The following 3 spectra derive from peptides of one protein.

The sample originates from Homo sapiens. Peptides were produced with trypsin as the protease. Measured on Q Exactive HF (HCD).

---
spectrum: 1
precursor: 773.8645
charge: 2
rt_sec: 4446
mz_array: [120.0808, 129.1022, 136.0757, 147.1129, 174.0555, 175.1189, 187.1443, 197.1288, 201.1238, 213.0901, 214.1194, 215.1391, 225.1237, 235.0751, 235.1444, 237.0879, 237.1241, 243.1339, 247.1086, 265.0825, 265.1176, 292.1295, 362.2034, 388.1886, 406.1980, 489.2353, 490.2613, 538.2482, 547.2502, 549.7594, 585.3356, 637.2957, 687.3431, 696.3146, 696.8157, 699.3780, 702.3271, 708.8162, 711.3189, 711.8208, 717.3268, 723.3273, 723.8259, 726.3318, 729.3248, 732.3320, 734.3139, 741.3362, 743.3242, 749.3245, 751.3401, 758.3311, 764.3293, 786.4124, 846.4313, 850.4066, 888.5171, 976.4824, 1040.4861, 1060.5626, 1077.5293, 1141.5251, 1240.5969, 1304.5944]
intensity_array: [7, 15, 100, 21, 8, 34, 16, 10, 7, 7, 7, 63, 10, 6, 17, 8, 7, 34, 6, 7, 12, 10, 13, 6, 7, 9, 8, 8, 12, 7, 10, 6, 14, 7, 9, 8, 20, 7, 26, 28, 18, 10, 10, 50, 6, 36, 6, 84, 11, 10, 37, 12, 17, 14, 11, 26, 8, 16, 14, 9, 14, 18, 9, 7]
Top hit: ELYTW[Trp->Kynurenin]VNM[Oxidation]QGGTK, good
Marked peaks: 136.0757 = Imm-Y; 215.1391 = a2; 751.3401 = y7; 243.1339 = b2; 850.4066 = y8; 147.1129 = y1; 1141.5251 = y10; 976.4824 = y9-CH4SO; 129.1022 = y1-H2O; 1040.4861 = y9; 687.3431 = y7-CH4SO; 1077.5293 = y10-CH4SO; 786.4124 = y8-CH4SO; 362.2034 = y4; 225.1237 = b2-H2O; 489.2353 = b4-H2O; 1240.5969 = y11-CH4SO; 490.2613 = y5; 406.1980 = b3; 1304.5944 = y11; 637.2957 = y6; 734.3139 = y7-NH3; 388.1886 = b3-H2O

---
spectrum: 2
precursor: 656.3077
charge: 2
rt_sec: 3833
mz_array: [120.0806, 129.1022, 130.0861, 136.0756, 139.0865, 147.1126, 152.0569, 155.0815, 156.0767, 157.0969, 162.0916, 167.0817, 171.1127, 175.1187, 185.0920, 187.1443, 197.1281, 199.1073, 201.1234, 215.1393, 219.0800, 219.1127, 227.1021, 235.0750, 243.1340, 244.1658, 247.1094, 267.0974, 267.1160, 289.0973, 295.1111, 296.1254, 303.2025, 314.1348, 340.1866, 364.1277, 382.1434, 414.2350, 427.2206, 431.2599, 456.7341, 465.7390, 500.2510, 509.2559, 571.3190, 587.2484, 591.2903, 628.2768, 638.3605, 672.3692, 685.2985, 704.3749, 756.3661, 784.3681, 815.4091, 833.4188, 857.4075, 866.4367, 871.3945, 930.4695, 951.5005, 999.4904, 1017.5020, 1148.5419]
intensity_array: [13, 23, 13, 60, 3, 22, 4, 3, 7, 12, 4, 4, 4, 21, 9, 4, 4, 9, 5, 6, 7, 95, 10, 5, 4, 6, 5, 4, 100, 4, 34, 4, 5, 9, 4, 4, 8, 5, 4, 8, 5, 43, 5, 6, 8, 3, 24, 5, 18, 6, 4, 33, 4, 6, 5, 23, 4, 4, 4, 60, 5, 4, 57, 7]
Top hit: YMSPELC[Carbamidomethyl]QGVK, firm
Marked peaks: 267.1160 = a2; 930.4695 = y8; 136.0756 = Imm-Y; 1017.5020 = y9; 465.7390 = y8^2; 295.1111 = b2; 704.3749 = y6; 591.2903 = y5; 833.4188 = y7; 129.1022 = y1-H2O; 147.1126 = y1; 130.0861 = y1-NH3; 157.0969 = internal-GV; 227.1021 = internal-PE; 314.1348 = internal-SPE; 185.0920 = internal-SP; 199.1073 = internal-PE-CO; 431.2599 = y4; 382.1434 = b3; 219.0800 = internal-MS; 1148.5419 = y10; 215.1393 = internal-EL-CO; 509.2559 = y9^2; 303.2025 = y3; 456.7341 = y8-H2O^2; 500.2510 = y9-H2O^2; 414.2350 = y4-NH3; 815.4091 = y7-H2O; 628.2768 = internal-PELC[Carbamidomethyl]Q; 685.2985 = internal-PELC[Carbamidomethyl]QG; 427.2206 = internal-SPEL; 289.0973 = internal-C[Carbamidomethyl]Q; 364.1277 = b3-H2O; 243.1340 = internal-EL; 167.0817 = internal-SP-H2O; 296.1254 = internal-SPE-H2O; 999.4904 = y9-H2O; 340.1866 = internal-PEL

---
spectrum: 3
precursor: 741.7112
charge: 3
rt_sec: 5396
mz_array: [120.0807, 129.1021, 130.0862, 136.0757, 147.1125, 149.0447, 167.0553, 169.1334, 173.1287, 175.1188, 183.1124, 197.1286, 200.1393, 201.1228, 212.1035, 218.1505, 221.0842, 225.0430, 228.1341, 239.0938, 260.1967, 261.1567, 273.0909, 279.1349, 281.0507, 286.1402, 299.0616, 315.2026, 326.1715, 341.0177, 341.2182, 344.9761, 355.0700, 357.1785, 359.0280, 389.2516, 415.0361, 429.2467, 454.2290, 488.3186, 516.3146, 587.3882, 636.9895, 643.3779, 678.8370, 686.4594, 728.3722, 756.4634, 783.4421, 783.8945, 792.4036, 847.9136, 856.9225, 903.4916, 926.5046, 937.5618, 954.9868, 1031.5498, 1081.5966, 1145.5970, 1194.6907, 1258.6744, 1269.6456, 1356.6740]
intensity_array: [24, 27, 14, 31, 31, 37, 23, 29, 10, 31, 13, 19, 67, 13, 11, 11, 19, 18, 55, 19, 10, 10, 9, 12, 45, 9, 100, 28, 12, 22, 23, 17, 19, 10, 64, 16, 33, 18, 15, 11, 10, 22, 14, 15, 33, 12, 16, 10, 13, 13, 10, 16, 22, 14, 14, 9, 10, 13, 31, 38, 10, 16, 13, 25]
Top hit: LSNPVEQVSC[Carbamidomethyl]GDNHVVVLTR, firm
Marked peaks: 678.8370 = y12^2; 175.1188 = y1; 1356.6740 = y12; 856.9225 = y15^2; 587.3882 = y5; 728.3722 = y13^2; 847.9136 = y15-H2O^2; 389.2516 = y3; 454.2290 = internal-PVEQ; 636.9895 = y17^3; 783.8945 = y14-NH3^2; 1269.6456 = y11; 201.1228 = b2; 183.1124 = b2-H2O; 686.4594 = y6; 326.1715 = internal-PVE; 488.3186 = y4; 954.9868 = y17^2; 357.1785 = internal-VEQ; 173.1287 = a2; 792.4036 = y14^2; 937.5618 = y8

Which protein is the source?
Serine/threonine-protein kinase Nek9 (NEK9, Q8TD19).

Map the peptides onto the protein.
YMSPELCQGVK (217-227), ELYTWVNMQGGTK (389-401), LSNPVEQVSCGDNHVVVLTR (478-497).

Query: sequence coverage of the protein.
44 out of 979 residues (4%).